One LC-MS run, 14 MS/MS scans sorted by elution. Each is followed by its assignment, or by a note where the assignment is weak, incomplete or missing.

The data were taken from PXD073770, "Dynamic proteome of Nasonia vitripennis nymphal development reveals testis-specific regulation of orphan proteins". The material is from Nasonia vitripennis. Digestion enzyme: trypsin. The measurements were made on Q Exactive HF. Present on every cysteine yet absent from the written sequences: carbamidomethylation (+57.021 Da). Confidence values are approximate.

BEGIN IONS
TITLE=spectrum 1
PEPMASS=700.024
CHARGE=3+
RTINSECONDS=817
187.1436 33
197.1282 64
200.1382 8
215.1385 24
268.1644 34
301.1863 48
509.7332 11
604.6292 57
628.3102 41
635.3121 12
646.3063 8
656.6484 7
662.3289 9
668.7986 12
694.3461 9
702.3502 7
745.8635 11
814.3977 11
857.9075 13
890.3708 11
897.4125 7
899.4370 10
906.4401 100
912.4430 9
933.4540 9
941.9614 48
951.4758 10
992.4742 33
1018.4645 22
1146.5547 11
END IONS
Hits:
1. ITAPSHSSAVKKEDETDGPK at M+1 [99%]
Marked peaks:
- y3, 301.1863
- y6, 646.3063
- y8, 890.3708
- y9, 1018.4645
- y9 2+, 509.7332
- y10, 1146.5547
- y13 2+, 702.3502
- y14 2+, 745.8635
- y15 2+, 814.3977
- y16 2+, 857.9075
- y17 2+, 906.4401
- y17 3+, 604.6292
- y18 2+, 941.9614
- y18 3+, 628.3102
- y19 2+, 992.4742
- b2, 215.1385
- b7, 694.3461
- b10, 951.4758
- y18-NH3 2+, 933.4540
- b2-H2O, 197.1282
- b3-H2O, 268.1644
- a2, 187.1436

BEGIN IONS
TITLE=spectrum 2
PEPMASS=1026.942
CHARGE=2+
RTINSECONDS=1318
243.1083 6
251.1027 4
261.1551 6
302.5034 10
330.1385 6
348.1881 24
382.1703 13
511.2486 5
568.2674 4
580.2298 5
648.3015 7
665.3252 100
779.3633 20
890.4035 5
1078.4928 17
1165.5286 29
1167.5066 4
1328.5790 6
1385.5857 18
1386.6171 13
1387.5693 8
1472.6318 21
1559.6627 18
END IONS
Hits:
1. YSNQSSGYSGNQNPGYSNK at M+1 [99%]
Marked peaks:
- y2, 261.1551
- y3, 348.1881
- y4, 511.2486
- y5, 568.2674
- y6, 665.3252
- y7, 779.3633
- y10, 1078.4928
- y11, 1165.5286
- y12, 1328.5790
- y13, 1385.5857
- y14, 1472.6318
- y15, 1559.6627
- b2, 251.1027
- b5, 580.2298
- b13, 1387.5693
- y6-NH3, 648.3015
- y8-NH3, 890.4035
- int NQ, 243.1083
- int SNQ, 330.1385

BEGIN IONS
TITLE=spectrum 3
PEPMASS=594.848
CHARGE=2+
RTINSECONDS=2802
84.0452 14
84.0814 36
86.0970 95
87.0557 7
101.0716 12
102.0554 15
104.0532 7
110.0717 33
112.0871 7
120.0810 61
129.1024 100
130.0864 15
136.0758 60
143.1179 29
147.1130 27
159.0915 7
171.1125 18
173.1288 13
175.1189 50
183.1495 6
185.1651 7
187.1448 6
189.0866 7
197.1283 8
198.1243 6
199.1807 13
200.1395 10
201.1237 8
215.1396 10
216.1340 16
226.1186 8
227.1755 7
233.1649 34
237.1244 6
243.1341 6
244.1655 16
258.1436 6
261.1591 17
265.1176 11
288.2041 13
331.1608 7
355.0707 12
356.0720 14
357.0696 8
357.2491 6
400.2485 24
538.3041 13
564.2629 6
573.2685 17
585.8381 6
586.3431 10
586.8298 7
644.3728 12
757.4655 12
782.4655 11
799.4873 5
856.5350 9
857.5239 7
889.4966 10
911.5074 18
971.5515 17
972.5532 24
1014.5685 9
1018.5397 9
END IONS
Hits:
1. SKDVLNLEIR at M+2 [90%]
Marked peaks:
- y1, 175.1189
- y2, 288.2041
- y5, 644.3728
- y8, 971.5515
- b2, 216.1340
- b3, 331.1608
- b2-H2O, 198.1243
- imm E-H2O, 84.0452
- imm K-NH3, 84.0814
- imm L/I, 86.0970
- imm N, 87.0557
- imm E, 102.0554
- imm R-NH3, 112.0871
- y8 M+1, 972.5532

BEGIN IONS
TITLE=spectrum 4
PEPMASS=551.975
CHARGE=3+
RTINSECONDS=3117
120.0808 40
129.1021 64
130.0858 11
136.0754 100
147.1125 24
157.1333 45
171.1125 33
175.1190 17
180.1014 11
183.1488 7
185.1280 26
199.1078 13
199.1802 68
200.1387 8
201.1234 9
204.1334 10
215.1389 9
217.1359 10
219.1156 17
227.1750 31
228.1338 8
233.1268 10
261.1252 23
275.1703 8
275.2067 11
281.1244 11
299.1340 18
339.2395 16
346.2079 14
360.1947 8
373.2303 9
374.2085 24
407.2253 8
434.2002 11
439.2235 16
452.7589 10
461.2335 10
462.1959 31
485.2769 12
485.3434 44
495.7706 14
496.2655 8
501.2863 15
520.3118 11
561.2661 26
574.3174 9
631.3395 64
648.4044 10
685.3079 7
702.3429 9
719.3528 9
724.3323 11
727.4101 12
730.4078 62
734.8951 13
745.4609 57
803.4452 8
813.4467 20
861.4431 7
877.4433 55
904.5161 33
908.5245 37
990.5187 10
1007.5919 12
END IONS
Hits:
1. IAPSNYVYPYPLKK at M+1 [99%]
Marked peaks:
- y1, 147.1125
- y2, 275.2067
- y4, 485.3434
- y5, 648.4044
- y6, 745.4609
- y6 2+, 373.2303
- y7, 908.5245
- y8, 1007.5919
- y12 2+, 734.8951
- b2, 185.1280
- y1-H2O, 129.1021
- y1-NH3, 130.0858
- a2, 157.1333
- int PSN-H2O, 281.1244
- int PSN, 299.1340
- int PLK, 339.2395
- int YPL, 374.2085
- int PSNY, 462.1959
- int PSNYV, 561.2661
- int PSNYVY, 724.3323
- imm Y, 136.0754

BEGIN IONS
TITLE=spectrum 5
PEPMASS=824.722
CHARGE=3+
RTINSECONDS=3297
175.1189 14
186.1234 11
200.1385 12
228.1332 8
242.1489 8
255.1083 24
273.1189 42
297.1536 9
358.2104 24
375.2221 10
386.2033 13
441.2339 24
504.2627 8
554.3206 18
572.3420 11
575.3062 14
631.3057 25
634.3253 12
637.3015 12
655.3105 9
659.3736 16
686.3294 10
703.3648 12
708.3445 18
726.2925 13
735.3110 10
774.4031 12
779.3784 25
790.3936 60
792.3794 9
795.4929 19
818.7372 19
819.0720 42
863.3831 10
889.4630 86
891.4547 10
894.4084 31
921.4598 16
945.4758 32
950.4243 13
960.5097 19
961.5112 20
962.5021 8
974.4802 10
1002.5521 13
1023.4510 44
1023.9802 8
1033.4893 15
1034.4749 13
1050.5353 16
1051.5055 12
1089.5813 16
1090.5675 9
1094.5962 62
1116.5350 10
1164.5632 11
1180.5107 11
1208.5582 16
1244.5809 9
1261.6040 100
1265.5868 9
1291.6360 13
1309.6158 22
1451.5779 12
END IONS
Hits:
1. SGDFKVNDSTESDSIVSQAELDK at M+1 [99%]
Marked peaks:
- y3, 375.2221
- y4, 504.2627
- y5, 575.3062
- y6, 703.3648
- y7, 790.3936
- y8, 889.4630
- y9, 1002.5521
- y10, 1089.5813
- y12, 1291.6360
- b6, 634.3253
- b8, 863.3831
- b9, 950.4243
- b11, 1180.5107
- b14 2+, 735.3110
- y6-NH3, 686.3294
- y19-H2O 2+, 1023.9802
- b14-H2O, 1451.5779
- b14-H2O 2+, 726.2925
- int VSQA, 386.2033

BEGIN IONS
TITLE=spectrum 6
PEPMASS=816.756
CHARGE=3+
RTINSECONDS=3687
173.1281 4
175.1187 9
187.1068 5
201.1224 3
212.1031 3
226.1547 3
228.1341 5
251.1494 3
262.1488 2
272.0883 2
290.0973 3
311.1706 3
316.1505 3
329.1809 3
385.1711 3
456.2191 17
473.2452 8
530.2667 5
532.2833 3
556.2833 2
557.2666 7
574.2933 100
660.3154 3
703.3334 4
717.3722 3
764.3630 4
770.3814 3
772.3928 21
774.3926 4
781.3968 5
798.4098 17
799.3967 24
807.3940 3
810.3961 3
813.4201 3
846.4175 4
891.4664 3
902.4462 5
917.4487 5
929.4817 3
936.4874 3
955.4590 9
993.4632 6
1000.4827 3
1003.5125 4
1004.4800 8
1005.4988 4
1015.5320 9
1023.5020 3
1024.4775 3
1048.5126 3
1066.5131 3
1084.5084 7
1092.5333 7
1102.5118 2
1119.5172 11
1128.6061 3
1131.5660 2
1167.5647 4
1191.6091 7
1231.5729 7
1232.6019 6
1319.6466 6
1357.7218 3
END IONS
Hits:
1. SVDEIKTEIISLDSAEEESPKK at M+1 [90%]
Marked peaks:
- y6, 717.3722
- y7, 846.4175
- y8, 917.4487
- y9, 1004.4800
- y10, 1119.5172
- y11, 1232.6019
- y12, 1319.6466
- y12 2+, 660.3154
- b2, 187.1068
- b8, 902.4462
- b9, 1015.5320
- b10, 1128.6061
- y10-NH3, 1102.5118

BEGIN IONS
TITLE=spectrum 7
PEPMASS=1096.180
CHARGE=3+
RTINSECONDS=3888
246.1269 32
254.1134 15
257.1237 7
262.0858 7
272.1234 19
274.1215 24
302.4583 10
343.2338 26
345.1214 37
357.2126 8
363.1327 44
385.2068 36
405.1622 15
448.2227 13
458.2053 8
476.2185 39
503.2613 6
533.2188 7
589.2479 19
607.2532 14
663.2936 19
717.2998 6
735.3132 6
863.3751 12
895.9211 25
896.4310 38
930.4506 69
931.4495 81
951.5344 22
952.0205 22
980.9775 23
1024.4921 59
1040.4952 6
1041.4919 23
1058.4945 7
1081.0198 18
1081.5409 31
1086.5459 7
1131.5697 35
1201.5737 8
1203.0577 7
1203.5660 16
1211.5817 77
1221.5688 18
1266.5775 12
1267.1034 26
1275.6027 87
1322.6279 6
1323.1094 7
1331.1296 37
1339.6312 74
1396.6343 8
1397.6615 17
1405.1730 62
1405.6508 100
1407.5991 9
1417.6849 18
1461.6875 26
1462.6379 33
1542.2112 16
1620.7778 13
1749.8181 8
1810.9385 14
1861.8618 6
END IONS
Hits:
1. TTCLMQQCTLSVAGCRPVYQPGICCPVK at M+2 [99%]
Marked peaks:
- y3, 343.2338
- y4, 503.2613
- y5, 663.2936
- y8, 930.4506
- y9, 1058.4945
- y10, 1221.5688
- y12, 1417.6849
- y15 2+, 895.9211
- y16, 1861.8618
- y16 2+, 931.4495
- y17 2+, 980.9775
- y18 2+, 1024.4921
- y19 2+, 1081.0198
- y20 2+, 1131.5697
- y21 2+, 1211.5817
- y22 2+, 1275.6027
- y23 2+, 1339.6312
- y24 2+, 1405.1730
- y25 2+, 1461.6875
- b3, 363.1327
- b4, 476.2185
- b5, 607.2532
- b6, 735.3132
- b7, 863.3751
- y9-NH3, 1041.4919
- y21-NH3 2+, 1203.0577
- y22-H2O 2+, 1266.5775
- y22-NH3 2+, 1267.1034
- y23-NH3 2+, 1331.1296
- y24-NH3 2+, 1396.6343
- b3-H2O, 345.1214
- b4-H2O, 458.2053
- b5-H2O, 589.2479
- b6-H2O, 717.2998
- b12-H2O, 1405.6508
- b25-H2O 2+, 1462.6379
- a4, 448.2227
- int CL-CO, 246.1269
- int QQ, 257.1237
- int TC, 262.0858
- int CL, 274.1215
- int CLM, 405.1622
- int CLMQ, 533.2188
- y15 2+ M+1, 896.4310
- y21-NH3 2+ M+1, 1203.5660

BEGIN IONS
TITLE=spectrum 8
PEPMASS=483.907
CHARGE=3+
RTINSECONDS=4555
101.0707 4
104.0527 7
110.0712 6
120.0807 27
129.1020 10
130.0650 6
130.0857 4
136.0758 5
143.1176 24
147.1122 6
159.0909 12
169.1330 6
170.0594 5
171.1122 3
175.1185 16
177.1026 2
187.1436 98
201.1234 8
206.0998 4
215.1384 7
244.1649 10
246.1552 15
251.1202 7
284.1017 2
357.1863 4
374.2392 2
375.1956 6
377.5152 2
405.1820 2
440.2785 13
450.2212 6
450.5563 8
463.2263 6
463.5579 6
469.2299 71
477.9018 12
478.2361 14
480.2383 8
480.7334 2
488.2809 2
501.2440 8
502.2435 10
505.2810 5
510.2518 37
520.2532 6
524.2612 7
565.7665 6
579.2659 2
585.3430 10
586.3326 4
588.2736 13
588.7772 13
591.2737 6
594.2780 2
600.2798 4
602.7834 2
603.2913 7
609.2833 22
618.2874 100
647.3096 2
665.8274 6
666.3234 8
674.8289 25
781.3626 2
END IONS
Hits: unknown

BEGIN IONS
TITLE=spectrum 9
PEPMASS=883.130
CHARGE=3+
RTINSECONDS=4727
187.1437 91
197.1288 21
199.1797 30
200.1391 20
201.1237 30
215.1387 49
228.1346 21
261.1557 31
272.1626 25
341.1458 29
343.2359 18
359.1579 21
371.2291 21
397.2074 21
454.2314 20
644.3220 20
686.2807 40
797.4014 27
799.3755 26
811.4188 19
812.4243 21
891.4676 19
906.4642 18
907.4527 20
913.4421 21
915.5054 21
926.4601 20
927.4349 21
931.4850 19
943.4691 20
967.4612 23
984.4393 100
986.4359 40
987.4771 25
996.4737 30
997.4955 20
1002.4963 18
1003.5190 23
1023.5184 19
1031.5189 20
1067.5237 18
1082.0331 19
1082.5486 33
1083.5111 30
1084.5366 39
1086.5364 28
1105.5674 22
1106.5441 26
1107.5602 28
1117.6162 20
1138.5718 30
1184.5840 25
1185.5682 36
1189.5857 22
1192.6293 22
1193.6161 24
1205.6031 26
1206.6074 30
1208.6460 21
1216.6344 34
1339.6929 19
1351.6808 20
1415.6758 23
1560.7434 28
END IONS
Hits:
1. TIGVITKLDLMDDGTDARDILENK at M+1 [85%]
2. another sequence or form [15%]
Marked peaks:
- y2, 261.1557
- y17 2+, 967.4612
- y18 2+, 1031.5189
- y19 2+, 1082.0331
- y20 2+, 1138.5718
- y22 2+, 1216.6344
- y22 3+, 811.4188
- b2, 215.1387
- b3, 272.1626
- b4, 371.2291
- b22 2+, 1193.6161
- b2-H2O, 197.1288
- a2, 187.1437
- a4, 343.2359

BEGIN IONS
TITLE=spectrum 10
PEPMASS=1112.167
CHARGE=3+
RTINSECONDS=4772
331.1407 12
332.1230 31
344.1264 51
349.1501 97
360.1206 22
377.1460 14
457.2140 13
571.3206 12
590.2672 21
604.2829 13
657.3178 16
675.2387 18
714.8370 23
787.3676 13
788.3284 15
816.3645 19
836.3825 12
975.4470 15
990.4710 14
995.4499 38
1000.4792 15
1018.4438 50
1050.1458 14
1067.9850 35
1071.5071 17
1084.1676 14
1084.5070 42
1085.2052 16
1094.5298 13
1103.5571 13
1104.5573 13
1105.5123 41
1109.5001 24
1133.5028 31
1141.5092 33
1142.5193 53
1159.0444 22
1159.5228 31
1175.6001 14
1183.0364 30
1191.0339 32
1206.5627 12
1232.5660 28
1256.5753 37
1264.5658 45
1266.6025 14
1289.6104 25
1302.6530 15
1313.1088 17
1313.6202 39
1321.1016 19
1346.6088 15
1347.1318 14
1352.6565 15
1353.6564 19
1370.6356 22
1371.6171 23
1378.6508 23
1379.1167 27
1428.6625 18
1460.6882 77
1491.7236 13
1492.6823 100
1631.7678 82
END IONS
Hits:
1. QGYPMDLFVM[Oxidation]VSNYQDDRVNQPEPTGCR at M+2 [80%]
2. QGYPM[Oxidation]DLFVMVSNYQDDRVNQPEPTGCR at M+2 [5%]
The site of the modification is ambiguous.
Marked peaks under the best match:
- y5, 590.2672
- y7, 816.3645
- y11, 1313.6202
- y11 2+, 657.3178
- y12, 1428.6625
- y12 2+, 714.8370
- y14 2+, 836.3825
- y17 2+, 1018.4438
- y18 2+, 1067.9850
- y19 2+, 1141.5092
- y20 2+, 1191.0339
- y21 2+, 1264.5658
- y22 2+, 1321.1016
- y23 2+, 1378.6508
- y25 2+, 1492.6823
- y25 3+, 995.4499
- b3, 349.1501
- y19-CH4SO 2+, 1109.5001
- y21-CH4SO 2+, 1232.5660
- b3-H2O, 331.1407
- b3-NH3, 332.1230
- b6-NH3, 675.2387
- b7-NH3, 788.3284
- p-H2O 3+, 1105.5123
- int PMD, 344.1264
- int PMDL, 457.2140
- int PMDLF, 604.2829

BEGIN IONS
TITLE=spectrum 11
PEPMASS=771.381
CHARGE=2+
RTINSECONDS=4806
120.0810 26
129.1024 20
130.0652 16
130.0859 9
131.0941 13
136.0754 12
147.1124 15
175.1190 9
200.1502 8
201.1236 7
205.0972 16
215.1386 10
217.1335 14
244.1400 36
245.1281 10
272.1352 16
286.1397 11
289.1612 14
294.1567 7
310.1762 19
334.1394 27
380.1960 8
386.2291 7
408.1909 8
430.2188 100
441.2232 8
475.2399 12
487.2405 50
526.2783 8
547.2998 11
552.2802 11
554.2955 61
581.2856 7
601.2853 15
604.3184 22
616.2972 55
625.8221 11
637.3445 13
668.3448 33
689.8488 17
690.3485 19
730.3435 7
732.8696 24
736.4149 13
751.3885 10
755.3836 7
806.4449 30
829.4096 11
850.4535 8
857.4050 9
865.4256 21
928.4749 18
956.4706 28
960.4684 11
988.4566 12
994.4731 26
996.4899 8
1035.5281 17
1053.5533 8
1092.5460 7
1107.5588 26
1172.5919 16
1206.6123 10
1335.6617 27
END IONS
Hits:
1. RDW[Dioxidation]WNVVPFYK [25%]
2. RDWW[Dioxidation]NVVPFYK [10%]
3. another sequence or form [65%]
The site of the modification is ambiguous.
Marked peaks under the best match:
- y1, 147.1124
- y2, 310.1762
- y4, 554.2955
- b2, 272.1352
- b7, 988.4566
- y1-H2O, 129.1024
- y1-NH3, 130.0859
- y8-NH3, 1035.5281
- a2, 244.1400
- a7, 960.4684
- imm F, 120.0810
- imm Y, 136.0754

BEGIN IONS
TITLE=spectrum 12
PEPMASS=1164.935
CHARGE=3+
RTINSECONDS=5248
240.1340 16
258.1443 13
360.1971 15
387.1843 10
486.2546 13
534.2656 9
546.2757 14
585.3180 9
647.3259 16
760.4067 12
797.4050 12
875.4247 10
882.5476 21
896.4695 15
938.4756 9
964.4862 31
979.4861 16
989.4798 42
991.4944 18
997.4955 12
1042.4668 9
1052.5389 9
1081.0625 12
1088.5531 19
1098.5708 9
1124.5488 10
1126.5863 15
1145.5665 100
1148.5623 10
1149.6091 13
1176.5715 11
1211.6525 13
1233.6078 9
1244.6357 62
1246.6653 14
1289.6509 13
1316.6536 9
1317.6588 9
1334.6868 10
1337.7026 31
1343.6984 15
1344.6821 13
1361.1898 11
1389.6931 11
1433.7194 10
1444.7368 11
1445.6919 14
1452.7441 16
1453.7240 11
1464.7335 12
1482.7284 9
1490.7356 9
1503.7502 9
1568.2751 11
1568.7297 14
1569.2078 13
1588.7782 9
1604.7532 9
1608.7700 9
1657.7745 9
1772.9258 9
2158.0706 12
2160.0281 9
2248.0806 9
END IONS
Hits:
1. VSAVEVETVILGHPDIIDCTVVGVNDLTWGQR at M+1 [99%]
Marked peaks:
- y3, 360.1971
- y4, 546.2757
- y5, 647.3259
- y6, 760.4067
- y7, 875.4247
- y8, 989.4798
- y9, 1088.5531
- y10, 1145.5665
- y11, 1244.6357
- y12, 1343.6984
- y13, 1444.7368
- y14, 1604.7532
- y19, 2158.0706
- y21 2+, 1176.5715
- y23 2+, 1289.6509
- y25 2+, 1389.6931
- y27 2+, 1503.7502
- y28 2+, 1568.2751
- b3, 258.1443
- b5, 486.2546
- b6, 585.3180
- y17-H2O 2+, 964.4862
- b3-H2O, 240.1340
- b8-H2O, 797.4050
- b9-H2O, 896.4695
- b28-H2O 2+, 1464.7335
- int SAVE, 387.1843

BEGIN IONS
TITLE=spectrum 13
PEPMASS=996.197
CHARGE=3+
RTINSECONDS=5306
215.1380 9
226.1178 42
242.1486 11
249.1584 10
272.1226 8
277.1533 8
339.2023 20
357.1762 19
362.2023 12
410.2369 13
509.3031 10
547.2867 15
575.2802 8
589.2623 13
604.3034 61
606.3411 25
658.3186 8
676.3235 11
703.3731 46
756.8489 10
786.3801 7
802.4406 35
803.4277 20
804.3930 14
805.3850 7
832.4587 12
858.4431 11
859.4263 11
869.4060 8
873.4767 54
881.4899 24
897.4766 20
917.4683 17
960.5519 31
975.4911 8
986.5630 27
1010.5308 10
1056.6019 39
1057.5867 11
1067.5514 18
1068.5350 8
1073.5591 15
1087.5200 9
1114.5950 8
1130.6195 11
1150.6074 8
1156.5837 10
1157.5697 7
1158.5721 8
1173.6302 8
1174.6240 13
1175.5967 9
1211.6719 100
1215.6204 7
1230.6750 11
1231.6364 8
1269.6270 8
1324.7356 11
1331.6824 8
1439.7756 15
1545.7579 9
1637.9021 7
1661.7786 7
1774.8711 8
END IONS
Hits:
1. LQDAFTQLGVTMQLDLPQIAVVGGQSAGK at M+1 [98%]
Marked peaks:
- y4, 362.2023
- y6, 547.2867
- y7, 604.3034
- y8, 703.3731
- y9, 802.4406
- y10, 873.4767
- y11, 986.5630
- y13, 1211.6719
- y13 2+, 606.3411
- y14, 1324.7356
- y15, 1439.7756
- b2, 242.1486
- b3, 357.1762
- b5, 575.2802
- b6, 676.3235
- b7, 804.3930
- b8, 917.4683
- b10, 1073.5591
- b11, 1174.6240
- y17-NH3 2+, 832.4587
- y18-H2O 2+, 897.4766
- b6-H2O, 658.3186
- b7-H2O, 786.3801
- b11-H2O, 1156.5837
- b11-NH3, 1157.5697
- int PQ, 226.1178
- int LPQ, 339.2023
- int PQIA, 410.2369
- int PQIAV, 509.3031
- b11-NH3 M+1, 1158.5721

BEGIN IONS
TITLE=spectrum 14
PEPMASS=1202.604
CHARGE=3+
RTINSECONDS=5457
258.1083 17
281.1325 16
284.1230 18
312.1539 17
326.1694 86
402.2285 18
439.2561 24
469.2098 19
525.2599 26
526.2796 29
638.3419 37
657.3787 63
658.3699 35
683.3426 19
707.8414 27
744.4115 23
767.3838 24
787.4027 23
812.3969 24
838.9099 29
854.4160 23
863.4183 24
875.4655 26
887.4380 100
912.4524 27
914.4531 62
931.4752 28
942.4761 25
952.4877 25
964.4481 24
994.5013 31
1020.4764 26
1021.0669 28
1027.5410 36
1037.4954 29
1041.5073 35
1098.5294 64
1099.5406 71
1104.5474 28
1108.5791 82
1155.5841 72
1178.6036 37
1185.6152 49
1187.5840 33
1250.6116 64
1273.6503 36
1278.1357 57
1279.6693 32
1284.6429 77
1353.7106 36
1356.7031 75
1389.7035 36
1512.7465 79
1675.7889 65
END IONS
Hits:
1. APEQVLEFLQEEVYPVLAN[Deamidated]YEGKDVSPVELSI [70%]
2. APEQVLEFLQEEVYPVLANYEGKDVSPVELSI at M+1 [15%]
Deamidation and a 13C precursor both add about 1 Da.
Marked peaks under the best match:
- y6, 657.3787
- y7, 744.4115
- b5, 525.2599
- b6, 638.3419
- b7, 767.3838
- b8, 914.4531
- b9, 1027.5410
- b10, 1155.5841
- b11, 1284.6429
- b13, 1512.7465
- b14, 1675.7889
- int PVE, 326.1694
- int PVELS, 526.2796